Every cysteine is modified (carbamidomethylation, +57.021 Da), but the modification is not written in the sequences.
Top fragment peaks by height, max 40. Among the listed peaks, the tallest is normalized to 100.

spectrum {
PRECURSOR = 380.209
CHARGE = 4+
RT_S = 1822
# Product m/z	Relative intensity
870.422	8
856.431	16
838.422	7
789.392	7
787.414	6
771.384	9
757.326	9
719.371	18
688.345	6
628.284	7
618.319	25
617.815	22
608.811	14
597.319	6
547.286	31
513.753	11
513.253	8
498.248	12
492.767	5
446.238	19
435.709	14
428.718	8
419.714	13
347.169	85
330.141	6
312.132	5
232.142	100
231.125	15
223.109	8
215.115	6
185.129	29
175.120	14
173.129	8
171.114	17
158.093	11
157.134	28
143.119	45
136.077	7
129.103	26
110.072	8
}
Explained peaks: y2+ (232.142), y3+ (347.169), y5+ (547.286), a1+ (129.103), y6+ (618.319), y4+ (446.238), y7+ (719.371), y8+ (856.431), y1+ (175.120), y8-H2O++ (419.714), y1-NH3+ (158.093), y8++ (428.718), imm H (110.072), y8-H2O+ (838.422), imm Y (136.077), y3-NH3+ (330.141), y2-NH3+ (215.115), y9++ (492.767)
Likeliest peptide: [+43.0058]-LTLYKHTATVDGR (firm)
Mods: carbamylation on the N-terminus
Formula: C66H108N20O21
Calculated mass: 1516.7998 Da
Share of listed intensity explained: 58%
Backbone bonds with an ion: 9 of 12
Protein: Rab-like protein 2B (RABL2B, Q9UNT1)
Order not shown by the fragments: L1-Y4

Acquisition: The sample was prepared from Homo sapiens. Fragmented by HCD.